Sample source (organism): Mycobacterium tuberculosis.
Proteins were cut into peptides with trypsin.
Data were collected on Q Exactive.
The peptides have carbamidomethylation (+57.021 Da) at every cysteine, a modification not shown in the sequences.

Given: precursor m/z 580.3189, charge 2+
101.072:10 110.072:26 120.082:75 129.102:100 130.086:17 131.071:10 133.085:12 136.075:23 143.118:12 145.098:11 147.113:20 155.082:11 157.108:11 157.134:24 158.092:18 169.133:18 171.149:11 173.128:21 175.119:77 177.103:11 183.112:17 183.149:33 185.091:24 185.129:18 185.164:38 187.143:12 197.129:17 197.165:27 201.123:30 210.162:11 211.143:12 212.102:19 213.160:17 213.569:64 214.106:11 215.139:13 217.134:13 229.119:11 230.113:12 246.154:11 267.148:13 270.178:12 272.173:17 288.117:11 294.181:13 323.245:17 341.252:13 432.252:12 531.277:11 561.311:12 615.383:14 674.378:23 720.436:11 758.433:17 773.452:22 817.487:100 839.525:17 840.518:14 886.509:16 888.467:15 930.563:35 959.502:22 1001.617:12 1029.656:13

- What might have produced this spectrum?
  1. VTADVLESVAR 0.99

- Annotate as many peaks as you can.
  157.108 is y1-H2O; 158.092 is y1-NH3; 173.128 is a2; 175.119 is y1; 183.112 is b2-H2O; 201.123 is b2; 246.154 is y2; 432.252 is y4; 674.378 is y6; 773.452 is y7; 888.467 is y8; 959.502 is y9